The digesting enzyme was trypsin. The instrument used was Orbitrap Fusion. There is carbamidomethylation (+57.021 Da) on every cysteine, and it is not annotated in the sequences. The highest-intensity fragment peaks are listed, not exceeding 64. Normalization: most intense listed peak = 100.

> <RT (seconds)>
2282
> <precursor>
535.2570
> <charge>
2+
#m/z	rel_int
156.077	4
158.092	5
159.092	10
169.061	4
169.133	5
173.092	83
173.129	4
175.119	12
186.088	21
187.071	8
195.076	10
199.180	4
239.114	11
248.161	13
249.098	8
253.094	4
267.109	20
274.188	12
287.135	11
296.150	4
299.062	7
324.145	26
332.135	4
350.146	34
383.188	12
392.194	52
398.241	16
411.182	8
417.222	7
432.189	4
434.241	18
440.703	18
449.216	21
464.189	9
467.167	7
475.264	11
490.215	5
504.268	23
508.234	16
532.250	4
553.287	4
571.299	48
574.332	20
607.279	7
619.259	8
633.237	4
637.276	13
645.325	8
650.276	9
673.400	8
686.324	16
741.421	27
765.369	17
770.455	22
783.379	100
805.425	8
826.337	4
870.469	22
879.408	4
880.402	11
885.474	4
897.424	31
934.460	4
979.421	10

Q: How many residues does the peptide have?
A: The peptide has 9 residues.

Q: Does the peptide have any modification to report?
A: None.

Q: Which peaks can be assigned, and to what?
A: 248.161: y2 | 434.241: y3 | 571.299: y4 | 686.324: y5 | 783.379: y6 | 392.194: y6++ | 897.424: y7 | 449.216: y7++ | 173.092: b2 | 287.135: b3 | 553.287: y4-H2O | 765.369: y6-H2O | 383.188: y6-H2O++ | 879.408: y7-H2O | 880.402: y7-NH3 | 440.703: y7-NH3++ | 253.094: int DH | 296.150: int HW-CO | 324.145: int HW | 350.146: int PDH | 464.189: int NPDH | 637.276: int PDHWT | 159.092: immonium W

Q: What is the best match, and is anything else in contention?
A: TANPDHWTK, probability 99%
Likely co-fragmented peptide: ANDPVVAQTR [z=2] - 175.119: y1 | 186.088: b2 | 475.264: y4 | 574.332: y5 | 673.400: y6 | 770.455: y7 | 885.474: y8